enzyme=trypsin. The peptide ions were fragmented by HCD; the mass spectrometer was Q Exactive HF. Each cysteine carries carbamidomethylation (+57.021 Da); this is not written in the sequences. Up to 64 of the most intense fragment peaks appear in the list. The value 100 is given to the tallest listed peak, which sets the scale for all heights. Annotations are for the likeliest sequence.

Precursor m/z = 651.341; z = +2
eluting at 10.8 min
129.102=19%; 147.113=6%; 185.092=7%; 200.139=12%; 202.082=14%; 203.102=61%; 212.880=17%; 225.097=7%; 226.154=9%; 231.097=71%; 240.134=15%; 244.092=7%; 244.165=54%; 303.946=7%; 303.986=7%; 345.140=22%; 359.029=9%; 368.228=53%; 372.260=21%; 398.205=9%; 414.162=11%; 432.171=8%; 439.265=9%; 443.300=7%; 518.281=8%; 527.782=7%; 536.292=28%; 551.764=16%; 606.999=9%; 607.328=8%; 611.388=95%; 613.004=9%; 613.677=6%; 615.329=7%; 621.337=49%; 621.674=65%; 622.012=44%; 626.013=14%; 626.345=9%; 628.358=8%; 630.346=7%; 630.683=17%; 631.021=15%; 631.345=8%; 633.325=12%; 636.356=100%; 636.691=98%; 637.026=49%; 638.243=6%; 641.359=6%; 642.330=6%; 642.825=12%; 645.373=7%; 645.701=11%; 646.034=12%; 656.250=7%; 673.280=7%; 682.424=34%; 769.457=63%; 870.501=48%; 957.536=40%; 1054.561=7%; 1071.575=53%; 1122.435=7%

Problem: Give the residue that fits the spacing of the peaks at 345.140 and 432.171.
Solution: The gap comes to 87.031. The residue that fits is serine (S), residue mass 87.032.

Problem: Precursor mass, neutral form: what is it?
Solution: 1300.667 Da = 2 × (m/z − 1.00728).

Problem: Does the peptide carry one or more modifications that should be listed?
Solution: No, there is none to report.

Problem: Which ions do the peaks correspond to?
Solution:
| m/z | ion |
|---|---|
| 147.113 | y(1) +K |
| 244.165 | y(2) +P |
| 372.260 | y(3) +K |
| 443.300 | y(4) +A |
| 611.388 | y(6) +PA |
| 682.424 | y(7) +A |
| 769.457 | y(8) +S |
| 870.501 | y(9) +T |
| 957.536 | y(10) +S |
| 1071.575 | y(11) +N |
| 536.292 | y(11)^2 |
| 231.097 | b(2) +TE |
| 345.140 | b(3) +N |
| 432.171 | b(4) +S |
| 129.102 | y(1)-18 |
| 226.154 | y(2)-18 |
| 1054.561 | y(11)-17 |
| 527.782 | y(11)-17^2 |
| 414.162 | b(4)-18 |
| 673.280 | b(7)-18 |
| 203.102 | a(2) |
| 642.330 | precursor-18^2 |
| 642.825 | precursor-17^2 |
| 200.139 | AK internal |
| 202.082 | NS internal |
| 240.134 | APA internal |
| 244.092 | EN internal |
| 368.228 | PAAK internal |

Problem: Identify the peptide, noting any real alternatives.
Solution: TENSTSAPAAKPK (very strong)

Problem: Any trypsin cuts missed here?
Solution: Count: 0.

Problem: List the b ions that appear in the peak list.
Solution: b2, b3 and b4.

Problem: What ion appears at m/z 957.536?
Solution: m/z 957.536 represents y(10), namely the last 10 residues (STSAPAAKPK), charge 1+.